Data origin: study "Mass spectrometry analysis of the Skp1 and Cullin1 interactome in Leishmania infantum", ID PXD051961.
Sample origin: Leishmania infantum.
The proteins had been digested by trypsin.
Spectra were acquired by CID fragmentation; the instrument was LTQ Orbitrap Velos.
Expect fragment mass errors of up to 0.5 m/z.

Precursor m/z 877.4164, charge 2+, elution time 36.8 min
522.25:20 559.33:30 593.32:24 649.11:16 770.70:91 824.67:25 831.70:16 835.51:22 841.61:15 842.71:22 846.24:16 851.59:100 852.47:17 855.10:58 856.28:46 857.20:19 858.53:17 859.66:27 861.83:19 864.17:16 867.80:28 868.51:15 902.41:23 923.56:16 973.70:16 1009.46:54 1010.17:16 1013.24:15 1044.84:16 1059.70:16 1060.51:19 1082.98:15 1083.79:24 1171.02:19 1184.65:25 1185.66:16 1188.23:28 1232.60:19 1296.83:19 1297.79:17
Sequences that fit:
- DLLDLTC[Carbamidomethyl]AC[Carbamidomethyl]VASM[Oxidation]IR (prob. 0.99)
Modifications: carbamidomethylation on C7, carbamidomethylation on C9 and oxidation on M13
Elemental formula: C71H124N20O25S3
Calculated mass: 1752.8209 Da
Mass error: -1.5 ppm
Explained intensity: 17%
Bonds covered: 5 of 14
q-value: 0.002
Order taken from the database: D1-L5, T6-C7, C9-V10, S12-R15
Annotation:
- y4, 522.25
- y5, 593.32
- y7, 852.47
- precursor-H2O++, 868.51
- b8, 902.41
- y8, 923.56
- y10, 1184.65
- y10 M+1, 1185.66
- b11, 1232.60